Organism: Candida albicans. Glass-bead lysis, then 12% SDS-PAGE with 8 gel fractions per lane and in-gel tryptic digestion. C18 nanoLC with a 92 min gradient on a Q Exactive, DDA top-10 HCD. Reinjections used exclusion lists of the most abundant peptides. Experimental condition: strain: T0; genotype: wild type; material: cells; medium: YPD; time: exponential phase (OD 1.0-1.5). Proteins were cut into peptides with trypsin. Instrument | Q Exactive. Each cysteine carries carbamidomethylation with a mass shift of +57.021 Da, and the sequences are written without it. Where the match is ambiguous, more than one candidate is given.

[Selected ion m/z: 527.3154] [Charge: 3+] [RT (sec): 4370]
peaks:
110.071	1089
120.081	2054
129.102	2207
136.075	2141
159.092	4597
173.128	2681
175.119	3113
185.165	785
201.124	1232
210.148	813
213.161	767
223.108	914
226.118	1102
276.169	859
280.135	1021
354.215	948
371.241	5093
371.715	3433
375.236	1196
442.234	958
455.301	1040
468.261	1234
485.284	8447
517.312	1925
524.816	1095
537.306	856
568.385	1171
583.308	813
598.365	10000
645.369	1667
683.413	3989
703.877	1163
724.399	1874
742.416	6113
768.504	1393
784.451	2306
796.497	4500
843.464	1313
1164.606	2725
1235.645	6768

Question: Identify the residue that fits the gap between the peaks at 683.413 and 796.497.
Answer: The distance between the peaks is 113.084, which fits the residue mass of leucine or isoleucine (L/I), 113.084.

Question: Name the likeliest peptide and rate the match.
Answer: KIGGVLDLWLNPVR [firm, 99%]

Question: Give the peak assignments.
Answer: [(159.09, "imm W"), (175.12, "y1"), (185.17, "internal VL-28"), (213.16, "internal VL"), (354.22, "y3-17"), (371.24, "y3"), (455.30, "b5"), (468.26, "y4-17"), (485.28, "y4"), (568.39, "b6"), (598.37, "y5"), (645.37, "b12-17(2+)"), (683.41, "b7"), (768.50, "a8"), (784.45, "y6"), (796.50, "b8")]

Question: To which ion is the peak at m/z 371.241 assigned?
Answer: That's y3 at m/z 371.241, in other words the last 3 residues (PVR), charge 1+.